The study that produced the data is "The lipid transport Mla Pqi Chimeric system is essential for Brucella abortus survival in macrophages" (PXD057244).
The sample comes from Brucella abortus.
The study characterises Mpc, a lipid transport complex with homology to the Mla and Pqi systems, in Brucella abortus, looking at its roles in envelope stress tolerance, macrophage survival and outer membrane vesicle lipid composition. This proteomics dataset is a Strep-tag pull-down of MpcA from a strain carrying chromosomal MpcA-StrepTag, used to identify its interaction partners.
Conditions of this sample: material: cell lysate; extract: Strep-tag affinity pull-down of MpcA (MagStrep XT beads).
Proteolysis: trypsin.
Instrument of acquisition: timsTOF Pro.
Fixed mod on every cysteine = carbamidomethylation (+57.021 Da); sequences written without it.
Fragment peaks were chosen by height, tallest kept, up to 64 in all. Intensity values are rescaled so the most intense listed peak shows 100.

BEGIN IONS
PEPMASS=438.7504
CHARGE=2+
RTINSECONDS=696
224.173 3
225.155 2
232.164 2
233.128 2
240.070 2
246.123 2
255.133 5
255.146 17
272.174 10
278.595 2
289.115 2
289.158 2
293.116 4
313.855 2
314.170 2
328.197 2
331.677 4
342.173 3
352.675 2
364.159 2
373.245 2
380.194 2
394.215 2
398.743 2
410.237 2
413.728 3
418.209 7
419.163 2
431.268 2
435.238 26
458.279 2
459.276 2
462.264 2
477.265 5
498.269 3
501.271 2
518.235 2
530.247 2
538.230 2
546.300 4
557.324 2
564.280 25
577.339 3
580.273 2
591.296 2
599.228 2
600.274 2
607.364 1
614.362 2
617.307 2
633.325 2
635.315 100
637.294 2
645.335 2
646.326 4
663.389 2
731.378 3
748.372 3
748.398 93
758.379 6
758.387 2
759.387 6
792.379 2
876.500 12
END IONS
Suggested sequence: KLAEYPR
Match probability: 99%
Chemical formula: C40H65N11O11; Calculated monoisotopic mass: 875.4865 Da; Error: -0.3 ppm; Matched intensity: 72%; Backbone bonds with an ion: 5 of 6; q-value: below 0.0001; From protein: Arginine--tRNA ligase (argS, Q57DN0); Location: 500-506; Taxon: Brucella abortus; Neutral mass: 875.486 Da
Peak assignments:
m/z 224.173: b2-H2O
m/z 225.155: b2-NH3
m/z 255.146: y2-NH3
m/z 272.174: y2
m/z 293.116: int EY
m/z 314.170: int LAE
m/z 418.209: y3-NH3
m/z 435.238: y3
m/z 564.280: y4
m/z 617.307: y5-H2O
m/z 635.315: y5
m/z 731.378: y6-NH3
m/z 748.398: y6
m/z 876.500: p